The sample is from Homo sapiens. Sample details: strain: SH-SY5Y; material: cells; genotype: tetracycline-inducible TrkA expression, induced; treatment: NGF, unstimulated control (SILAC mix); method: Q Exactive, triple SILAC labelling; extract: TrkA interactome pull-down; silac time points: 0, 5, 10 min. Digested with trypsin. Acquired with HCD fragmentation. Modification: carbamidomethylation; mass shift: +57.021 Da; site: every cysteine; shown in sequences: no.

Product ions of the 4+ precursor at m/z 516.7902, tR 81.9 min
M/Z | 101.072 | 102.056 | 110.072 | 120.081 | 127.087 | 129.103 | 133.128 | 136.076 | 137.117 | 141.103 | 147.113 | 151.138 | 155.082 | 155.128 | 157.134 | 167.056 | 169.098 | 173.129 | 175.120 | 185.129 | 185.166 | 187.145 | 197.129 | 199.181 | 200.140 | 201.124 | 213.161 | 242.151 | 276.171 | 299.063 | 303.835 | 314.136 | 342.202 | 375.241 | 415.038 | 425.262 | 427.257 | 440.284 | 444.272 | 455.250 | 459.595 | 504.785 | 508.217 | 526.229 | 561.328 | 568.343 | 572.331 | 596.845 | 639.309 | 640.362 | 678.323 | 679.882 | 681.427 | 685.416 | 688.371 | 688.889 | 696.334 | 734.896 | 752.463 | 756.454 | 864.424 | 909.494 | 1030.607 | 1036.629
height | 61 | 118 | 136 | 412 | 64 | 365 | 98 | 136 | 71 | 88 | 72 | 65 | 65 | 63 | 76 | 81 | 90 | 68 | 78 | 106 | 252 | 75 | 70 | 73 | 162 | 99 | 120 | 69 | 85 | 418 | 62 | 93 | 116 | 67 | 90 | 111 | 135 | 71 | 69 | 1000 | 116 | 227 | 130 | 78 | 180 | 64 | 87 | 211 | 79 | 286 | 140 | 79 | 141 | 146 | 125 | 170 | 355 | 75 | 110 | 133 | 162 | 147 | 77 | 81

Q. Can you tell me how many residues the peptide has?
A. Length: 19 residues.

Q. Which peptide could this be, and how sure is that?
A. FKVPSEPSALVPESAPRPR
Estimated probability: 0.99

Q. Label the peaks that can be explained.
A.
* 175.12 = y1
* 342.20 = y6++
* 909.49 = y8
* 455.25 = y8++
* 303.84 = y8+++
* 504.79 = y9++
* 561.33 = y10++
* 596.85 = y11++
* 640.36 = y12++
* 688.89 = y13++
* 459.60 = y13+++
* 276.17 = b2
* 375.24 = b3
* 688.37 = b6
* 734.90 = b14++
* 679.88 = y13-H2O++
* 314.14 = internal-PSE
* 102.06 = imm E
* 120.08 = imm F

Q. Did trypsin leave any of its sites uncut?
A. n = 1; after K2.

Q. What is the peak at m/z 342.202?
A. Ion: y6++. m/z: 342.202. Corresponds to the last 6 residues (SAPRPR), charge 2+.

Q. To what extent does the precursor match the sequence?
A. Theoretical m/z = 516.7864, thus error = +7.4 ppm.

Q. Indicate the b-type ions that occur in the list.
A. b2, b3, b6 and b14.